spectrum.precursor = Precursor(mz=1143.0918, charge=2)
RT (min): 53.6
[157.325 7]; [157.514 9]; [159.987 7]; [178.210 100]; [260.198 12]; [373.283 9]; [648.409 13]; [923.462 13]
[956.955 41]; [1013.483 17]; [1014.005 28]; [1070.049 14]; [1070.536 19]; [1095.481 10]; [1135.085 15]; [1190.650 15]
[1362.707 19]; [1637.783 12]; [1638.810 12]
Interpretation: VRQLKEHAVEGDC[Carbamidomethyl]DFQLLK, 0.90
PTMs: carbamidomethylation on C13; Calculated monoisotopic mass: 2284.1634 Da; Error: +2.5 ppm; Stretches of unproven order: V1-E10, G11-D12, C13-D14, F15-Q16
Fragment annotation:
y2	260.198
y3	373.283
y5	648.409
y7	923.462
b16^2+	956.955
b17^2+	1013.483
b18^2+	1070.049
b10	1190.650
b12	1362.707
b14	1637.783

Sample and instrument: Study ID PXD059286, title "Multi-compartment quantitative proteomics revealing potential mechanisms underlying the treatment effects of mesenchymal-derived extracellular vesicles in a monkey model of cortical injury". Organism: Macaca mulatta. Experimental condition: material: depleted plasma; health: cortical injury of primary motor cortex; time: 14 days after injury (before second infusion). The digestion used trypsin. Fragmentation: HCD; instrument: Orbitrap Fusion Lumos.